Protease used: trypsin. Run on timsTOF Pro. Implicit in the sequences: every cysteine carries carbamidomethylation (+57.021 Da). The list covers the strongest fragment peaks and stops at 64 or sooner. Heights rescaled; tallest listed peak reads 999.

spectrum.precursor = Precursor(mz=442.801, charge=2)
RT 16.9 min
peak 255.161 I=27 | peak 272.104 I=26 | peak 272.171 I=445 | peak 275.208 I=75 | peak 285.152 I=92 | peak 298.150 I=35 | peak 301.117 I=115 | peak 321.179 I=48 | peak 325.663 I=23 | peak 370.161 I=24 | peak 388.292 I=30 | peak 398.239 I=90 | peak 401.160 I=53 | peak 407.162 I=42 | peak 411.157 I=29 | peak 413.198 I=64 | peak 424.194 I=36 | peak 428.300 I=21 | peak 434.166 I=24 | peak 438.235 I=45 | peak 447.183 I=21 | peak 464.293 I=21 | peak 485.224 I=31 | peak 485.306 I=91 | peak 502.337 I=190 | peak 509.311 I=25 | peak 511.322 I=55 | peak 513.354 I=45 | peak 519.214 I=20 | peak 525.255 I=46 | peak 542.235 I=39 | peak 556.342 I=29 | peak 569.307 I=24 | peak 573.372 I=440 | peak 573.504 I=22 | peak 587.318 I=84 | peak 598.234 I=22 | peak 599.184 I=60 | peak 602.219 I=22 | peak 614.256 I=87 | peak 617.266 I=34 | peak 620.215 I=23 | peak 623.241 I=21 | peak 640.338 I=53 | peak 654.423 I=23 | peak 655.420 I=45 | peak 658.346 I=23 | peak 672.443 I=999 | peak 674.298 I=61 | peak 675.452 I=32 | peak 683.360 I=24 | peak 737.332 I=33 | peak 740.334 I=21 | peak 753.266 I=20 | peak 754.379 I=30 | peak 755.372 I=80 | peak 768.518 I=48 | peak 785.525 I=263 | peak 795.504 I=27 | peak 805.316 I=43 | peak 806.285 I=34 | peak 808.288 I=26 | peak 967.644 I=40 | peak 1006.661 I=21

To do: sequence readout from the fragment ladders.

The precursor m/z of 442.801 at charge 2+ translates to a neutral mass of 883.587 Da.

Stepping through the y ions from the C-terminus, beginning from water plus a proton (19.018):
y2 275.208: +256.190 = perhaps K + K
y3 388.292: +113.084 = L/I
y4 502.337: +114.045 = N
y5 573.372: +71.035 = A
y6 672.443: +99.071 = V
y7 785.525: +113.082 = L/I
Mass difference, last y ion to MH+: 99.07 = V

Together the steps give VLVANL(256.190 Da), with each open stretch written as its mass. I and L are not distinguished.

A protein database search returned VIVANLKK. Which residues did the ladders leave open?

256.190 = KK (calculated 256.190)
The peptide's calculated mass is 883.585 Da.

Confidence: near certain, 99%
Matched peaks: {"672.443": "y6+", "573.372": "y5+", "785.525": "y7+", "502.337": "y4+", "485.306": "y4-NH3+", "398.239": "int IVAN", "275.208": "y2+", "655.420": "y6-NH3+", "388.292": "y3+", "556.342": "y5-NH3+"}